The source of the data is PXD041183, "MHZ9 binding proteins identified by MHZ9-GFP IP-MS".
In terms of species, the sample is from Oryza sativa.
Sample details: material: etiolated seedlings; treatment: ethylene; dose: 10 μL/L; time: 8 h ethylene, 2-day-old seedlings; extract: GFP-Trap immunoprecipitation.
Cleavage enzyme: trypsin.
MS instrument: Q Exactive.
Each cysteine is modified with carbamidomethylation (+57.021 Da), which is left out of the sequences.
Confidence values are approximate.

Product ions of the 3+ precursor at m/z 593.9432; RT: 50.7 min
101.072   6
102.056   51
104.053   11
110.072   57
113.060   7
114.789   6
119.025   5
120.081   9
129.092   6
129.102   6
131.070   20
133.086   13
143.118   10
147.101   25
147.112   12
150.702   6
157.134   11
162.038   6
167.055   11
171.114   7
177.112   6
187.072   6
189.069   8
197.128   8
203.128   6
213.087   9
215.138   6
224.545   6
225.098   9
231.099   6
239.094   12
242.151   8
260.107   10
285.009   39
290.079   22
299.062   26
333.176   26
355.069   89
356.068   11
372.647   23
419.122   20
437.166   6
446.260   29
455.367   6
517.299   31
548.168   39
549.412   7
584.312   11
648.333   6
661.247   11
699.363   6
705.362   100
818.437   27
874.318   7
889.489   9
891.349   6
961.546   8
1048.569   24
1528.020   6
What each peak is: y(1) +K = 147.112 | y(3) +GE = 333.176 | y(4) +L = 446.260 | y(5) +A = 517.299 | y(6) +M = 648.333 | y(7) +G = 705.362 | y(8) +I = 818.437 | y(9) +A = 889.489 | b(2) +CE = 290.079 | b(3) +E = 419.122 | b(4) +E = 548.168 | b(5) +L = 661.247 | b(7) +TE = 891.349 | y(1)-H2O = 129.102 | internal AIG = 242.151 | internal GMA = 260.107 | imm E = 102.056 | imm M = 104.053
Rank 1: CEEELTEAIGMALGEK (0.99)
Modified residues: only the fixed ones
Share of listed intensity explained: 43%
Backbone bonds with an ion: 12 of 15
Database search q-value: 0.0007
Residues the ladder does not order: C1-E2, T6-E7, G14-E15